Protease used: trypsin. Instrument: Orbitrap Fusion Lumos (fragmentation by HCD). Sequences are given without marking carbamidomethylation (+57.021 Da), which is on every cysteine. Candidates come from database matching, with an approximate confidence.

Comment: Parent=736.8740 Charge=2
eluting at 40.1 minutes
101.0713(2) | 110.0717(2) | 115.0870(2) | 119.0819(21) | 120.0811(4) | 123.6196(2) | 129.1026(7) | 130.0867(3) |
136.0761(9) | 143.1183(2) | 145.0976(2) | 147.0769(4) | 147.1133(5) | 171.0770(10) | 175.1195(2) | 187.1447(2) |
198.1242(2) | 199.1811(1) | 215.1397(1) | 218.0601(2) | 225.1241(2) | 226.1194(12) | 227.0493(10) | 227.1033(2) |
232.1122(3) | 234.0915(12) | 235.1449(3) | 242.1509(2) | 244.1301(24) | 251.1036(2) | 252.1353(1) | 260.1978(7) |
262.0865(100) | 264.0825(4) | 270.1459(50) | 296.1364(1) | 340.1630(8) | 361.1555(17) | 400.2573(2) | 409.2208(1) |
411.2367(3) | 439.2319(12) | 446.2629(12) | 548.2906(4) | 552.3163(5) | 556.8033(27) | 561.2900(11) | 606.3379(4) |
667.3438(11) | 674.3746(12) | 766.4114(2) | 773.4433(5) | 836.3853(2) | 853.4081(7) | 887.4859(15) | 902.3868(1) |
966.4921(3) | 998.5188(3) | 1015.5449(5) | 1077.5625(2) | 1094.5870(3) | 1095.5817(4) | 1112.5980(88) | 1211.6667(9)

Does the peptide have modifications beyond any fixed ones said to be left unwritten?
No, there is none to report.

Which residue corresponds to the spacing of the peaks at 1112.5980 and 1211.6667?
Measured gap 99.0687 versus residue mass 99.0684: a match to valine (V).

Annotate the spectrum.
y1 +K 147.1133
y2 +L 260.1978
y4 +GE 446.2629
y5 +D 561.2900
y6 +I 674.3746
y7 +V 773.4433
y8 +N 887.4859
y9 +Q 1015.5449
y10 +P 1112.5980
y10^2 556.8033
y11 +V 1211.6667
y11^2 606.3379
b2 +TC 262.0865
b3 +V 361.1555
y1-H2O 129.1026
y1-NH3 130.0867
y9-NH3 998.5188
y10-H2O 1094.5870
y10-NH3 1095.5817
y10-NH3^2 548.2906
a2 234.0915
internal PQ-CO 198.1242
internal PQ 226.1194
internal PQN 340.1630
internal VPQN 439.2319
internal PQNVI 552.3163
internal PQNVID 667.3438
immonium Q 101.0713

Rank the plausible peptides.
1. TCVPQNVIDGELK, probability 0.99

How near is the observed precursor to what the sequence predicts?
With a calculated m/z of 736.8743, the error comes to -0.4 ppm.

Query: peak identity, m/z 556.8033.
Assignment for m/z 556.8033: y10^2, i.e. the last 10 residues (PQNVIDGELK), charge 2+.

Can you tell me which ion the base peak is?
The ion b2 accounts for m/z 262.0865: the first 2 residues (TC), charge 1+.